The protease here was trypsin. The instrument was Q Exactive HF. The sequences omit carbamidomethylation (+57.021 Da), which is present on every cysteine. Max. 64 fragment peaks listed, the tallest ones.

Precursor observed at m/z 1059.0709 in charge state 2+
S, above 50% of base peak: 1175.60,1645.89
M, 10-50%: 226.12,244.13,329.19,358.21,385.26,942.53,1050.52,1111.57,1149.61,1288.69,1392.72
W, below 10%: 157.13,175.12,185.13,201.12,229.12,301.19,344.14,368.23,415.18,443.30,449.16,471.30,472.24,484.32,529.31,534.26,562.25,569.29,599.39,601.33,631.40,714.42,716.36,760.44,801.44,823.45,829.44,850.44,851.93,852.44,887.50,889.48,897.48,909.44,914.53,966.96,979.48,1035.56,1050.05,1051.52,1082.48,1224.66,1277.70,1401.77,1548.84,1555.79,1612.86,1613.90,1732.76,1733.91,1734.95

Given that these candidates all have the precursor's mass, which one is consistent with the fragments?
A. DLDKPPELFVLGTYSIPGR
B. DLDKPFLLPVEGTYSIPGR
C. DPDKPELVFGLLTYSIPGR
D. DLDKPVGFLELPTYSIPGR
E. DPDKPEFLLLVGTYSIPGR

DLDKPFLLPVEGTYSIPGR (B).

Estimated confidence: 99%
Peak labels:
ion	m/z
y11	1175.60
y15	1645.89
y12	1288.69
DK internal	244.13
b8	942.53
y3	329.19
PFL internal	358.21
b7	829.44
y13	1401.77
y8	850.44
y1	175.12
a2	201.12
PFLL internal	471.30
b2	229.12
b3	344.14
y16²⁺	887.50
y14	1548.84
a8	914.53
y9	979.48
precursor-H2O²⁺	1050.05
b6	716.36
a7	801.44
b4	472.24
y5	529.31
y15²⁺	823.45
b5	569.29
Another precursor seems to contribute: ALDDFYDKNFQEFVPLR, charge 2, m/z 1059.02; its peaks: b2 185.13, y3 385.26, b4 415.18, y4 484.32, b5 562.25, y6 760.44, y8 1035.56, b9 1082.48, y9 1149.61, y10 1277.70, y11 1392.72, y12 1555.79